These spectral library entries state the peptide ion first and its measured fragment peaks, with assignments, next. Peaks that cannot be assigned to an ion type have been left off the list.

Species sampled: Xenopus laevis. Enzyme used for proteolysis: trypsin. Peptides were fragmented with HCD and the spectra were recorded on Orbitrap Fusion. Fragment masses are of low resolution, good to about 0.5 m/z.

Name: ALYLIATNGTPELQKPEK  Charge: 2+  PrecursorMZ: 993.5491
#1 129.06[38] [y1-H2O]
#2 136.09[63] [immonium Y]
#3 147.13[28] [y1]
#4 348.08[100] [b3]
#5 373.22[42] [y3]
#6 433.11[24] [a4]
#7 461.21[85] [b4]
#8 501.19[33] [y4]
#9 968.38[72] [y8]
#10 985.37[80] [prec-NH3²⁺]
#11 1240.54[23] [y11]
#12 1341.62[32] [y12]
#13 1342.68[28] [y12 isotope]
#14 1412.74[79] [y13]
#15 1413.77[35] [y13 isotope]
#16 1525.63[25] [y14]
Est. probability: 0.99

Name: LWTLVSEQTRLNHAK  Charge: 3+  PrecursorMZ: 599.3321
#1 129.04[12] [y1-H2O]
#2 130.02[22] [y1-NH3]
#3 147.11[10] [y1]
#4 159.00[16] [immonium W]
#5 218.08[8] [y2]
#6 272.10[34] [a2]
#7 300.12[26] [b2]
#8 355.17[11] [y3]
#9 383.18[6] [b3-H2O]
#10 401.19[8] [b3]
#11 469.30[5] [y4]
#12 592.32[28] [y10²⁺]
#13 641.91[44] [y11²⁺]
#14 698.41[26] [y12²⁺]
#15 740.07[21] [y13-H2O²⁺]
#16 748.98[100] [y13²⁺]
#17 832.97[8] [y14-H2O²⁺]
#18 841.94[16] [y14²⁺]
#19 967.38[6] [y8]
#20 1096.39[4] [y9]
#21 1183.50[14] [y10]
#22 1184.54[11] [y10 isotope]
#23 1282.49[7] [y11]
Est. probability: 0.99

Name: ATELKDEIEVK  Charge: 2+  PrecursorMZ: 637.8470
#1 129.06[100] [y1-H2O]
#2 147.04[82] [y1]
#3 173.06[29] [b2]
#4 228.05[17] [y2-H2O]
#5 246.08[39] [y2]
#6 284.05[56] [b3-H2O]
#7 302.09[15] [b3]
#8 375.16[14] [y3]
#9 430.65[21] [y7²⁺]
#10 487.22[38] [y8²⁺]
#11 551.96[16] [y9²⁺]
#12 602.26[35] [y10²⁺]
#13 715.24[15] [y6-NH3]
#14 732.25[32] [y6]
#15 733.36[15] [y6 isotope]
#16 787.14[16] [b7]
#17 842.40[10] [y7-H2O]
#18 860.36[19] [y7]
#19 900.25[9] [b8]
#20 973.42[24] [y8]
#21 974.49[16] [y8 isotope]
#22 1029.51[15] [b9]
#23 1102.49[22] [y9]
#24 1103.49[9] [y9 isotope]
#25 1111.62[6] [b10-NH3]
#26 1128.50[9] [b10]
Est. probability: 0.99

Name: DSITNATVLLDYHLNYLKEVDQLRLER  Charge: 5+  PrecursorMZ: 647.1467
#1 135.91[22] [immonium Y]
#2 175.11[46] [y1]
#3 287.11[16] [y2-NH3 or y4²⁺]
#4 316.04[11] [b3]
#5 417.18[17] [y3 or b4]
#6 642.83[32] [y15³⁺]
#7 697.22[34] [y16³⁺]
#8 735.83[54] [y17³⁺ or b19³⁺]
#9 773.08[55] [y18³⁺]
#10 810.77[100] [y19³⁺]
#11 838.70[49] [y13²⁺]
#12 877.69[31] [y21³⁺]
#13 895.06[61] [y14²⁺]
#14 963.65[61] [y15²⁺]
#15 1045.17[31] [y16²⁺]
#16 1102.69[30] [y17²⁺ or b19²⁺]
#17 1215.78[14] [y19²⁺]
Est. probability: 0.99